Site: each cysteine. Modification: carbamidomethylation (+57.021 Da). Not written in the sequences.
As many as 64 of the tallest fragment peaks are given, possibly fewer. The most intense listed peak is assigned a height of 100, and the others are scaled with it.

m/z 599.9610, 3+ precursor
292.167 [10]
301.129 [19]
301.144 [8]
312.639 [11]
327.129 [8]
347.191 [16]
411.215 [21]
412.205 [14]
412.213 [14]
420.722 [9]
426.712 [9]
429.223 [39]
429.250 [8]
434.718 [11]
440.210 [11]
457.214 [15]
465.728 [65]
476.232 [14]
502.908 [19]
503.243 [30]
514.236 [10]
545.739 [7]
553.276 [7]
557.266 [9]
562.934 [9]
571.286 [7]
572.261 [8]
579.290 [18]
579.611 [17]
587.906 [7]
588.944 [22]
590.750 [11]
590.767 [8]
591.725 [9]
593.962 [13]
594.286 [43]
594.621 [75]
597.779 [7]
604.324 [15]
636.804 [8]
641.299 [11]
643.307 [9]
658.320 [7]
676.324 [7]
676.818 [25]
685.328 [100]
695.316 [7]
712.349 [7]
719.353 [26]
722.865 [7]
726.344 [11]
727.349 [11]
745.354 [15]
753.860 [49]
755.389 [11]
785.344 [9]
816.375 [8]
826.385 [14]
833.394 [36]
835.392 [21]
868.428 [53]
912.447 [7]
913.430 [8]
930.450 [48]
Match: KYHPDLNPNDKEAEK - 99%
Modified residues: none | Elemental formula: C78H120N22O27 | Precursor error: -4.5 ppm | Explained intensity: 77% | Bonds covered: 12 of 14 | Stretches of unproven order: L6-N7, A13-E14
Fragment matches:
292.167 [10] b2
301.129 [19] internal-YH
301.144 [8] ?
312.639 [11] b5-NH3^2
327.129 [8] internal-PND
347.191 [16] y3
411.215 [21] b3-H2O
412.205 [14] ?
412.213 [14] ?
420.722 [9] ?
426.712 [9] ?
429.223 [39] b3
429.250 [8] ?
434.718 [11] b7^2
440.210 [11] internal-PDLN
457.214 [15] y8-NH3^2
465.728 [65] y8^2
476.232 [14] y4
502.908 [19] y13^3
503.243 [30] y13^3 isotope
514.236 [10] y9-NH3^2
545.739 [7] ?
553.276 [7] ?
557.266 [9] y14^3
562.934 [9] ?
571.286 [7] ?
572.261 [8] ?
579.290 [18] y10^2
579.611 [17] ?
587.906 [7] ?
588.944 [22] ?
590.750 [11] ?
590.767 [8] ?
591.725 [9] ?
593.962 [13] precursor-H2O^3
594.286 [43] precursor-NH3^3
594.621 [75] precursor-NH3^3 isotope
597.779 [7] b10^2
604.324 [15] y5
636.804 [8] y11^2
641.299 [11] b5
643.307 [9] ?
658.320 [7] ?
676.324 [7] y12-H2O^2
676.818 [25] y12-NH3^2
685.328 [100] y12^2
695.316 [7] ?
712.349 [7] ?
719.353 [26] y6
722.865 [7] ?
726.344 [11] b12^2
727.349 [11] ?
745.354 [15] ?
753.860 [49] y13^2
755.389 [11] ?
785.344 [9] ?
816.375 [8] y7-NH3
826.385 [14] b14^2
833.394 [36] y7
835.392 [21] y14^2
868.428 [53] b7
912.447 [7] ?
913.430 [8] y8-NH3
930.450 [48] y8

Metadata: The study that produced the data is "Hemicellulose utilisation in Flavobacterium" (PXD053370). The specimen is from Flavobacterium sp. F52. Conditions of this sample: strain: DSM2064 (UW101); material: whole cells; medium: minimal A medium with xyloglucan. Proteins were cut into peptides with trypsin. Instrument: Orbitrap Fusion.